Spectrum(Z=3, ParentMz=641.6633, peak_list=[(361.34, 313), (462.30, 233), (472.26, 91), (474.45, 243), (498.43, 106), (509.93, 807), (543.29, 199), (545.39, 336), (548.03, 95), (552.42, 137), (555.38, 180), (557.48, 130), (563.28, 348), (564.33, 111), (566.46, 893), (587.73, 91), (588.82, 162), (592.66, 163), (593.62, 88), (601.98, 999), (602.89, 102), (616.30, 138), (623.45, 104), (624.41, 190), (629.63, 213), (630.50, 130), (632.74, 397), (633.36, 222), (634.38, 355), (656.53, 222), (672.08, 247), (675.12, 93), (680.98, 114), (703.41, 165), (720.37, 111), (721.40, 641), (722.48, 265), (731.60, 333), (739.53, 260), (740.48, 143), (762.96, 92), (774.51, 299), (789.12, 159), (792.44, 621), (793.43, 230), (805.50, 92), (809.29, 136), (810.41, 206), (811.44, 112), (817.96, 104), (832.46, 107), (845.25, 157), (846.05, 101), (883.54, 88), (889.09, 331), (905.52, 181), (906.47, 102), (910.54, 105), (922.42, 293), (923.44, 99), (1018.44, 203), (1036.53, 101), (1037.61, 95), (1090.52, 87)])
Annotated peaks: 601.98: b_11++ | 566.46: b_10++ | 509.93: b_9++ | 721.40: y_7 | 792.44: y_8 | 634.38: y_6 | 563.28: y_5 | 731.60: b_14++ | 361.34: y_7++ | 722.48: y_7 isotope | 474.45: b_8++ | 462.30: y_4 | 793.43: y_8 isotope | 1018.44: b_9 | 905.52: y_9 | 703.41: y_7-H2O | 789.12: b_15++ | 557.48: b_10-H2O++ | 680.98: b_13++ | 564.33: y_5 isotope | 832.46: b_7 | 906.47: y_9 isotope
Assignment: M[Oxidation]NKSELIDAIASATDLSK
Est. probability: 0.99
Other contenders: none in contention
PTMs: oxidation on M1; Calculated monoisotopic mass: 1921.9667 Da; Bond coverage: 9 of 17; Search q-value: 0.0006; Measured neutral mass: 1921.968 Da; Stretches of unproven order: M1-I7, L16-K18

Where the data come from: The study covers Bathymodiolus thermophilus and Bathymodiolus azoricus. Sample conditions: material: gill tissue. Proteolysis was carried out with trypsin. Expect fragment mass errors of up to 0.5 m/z.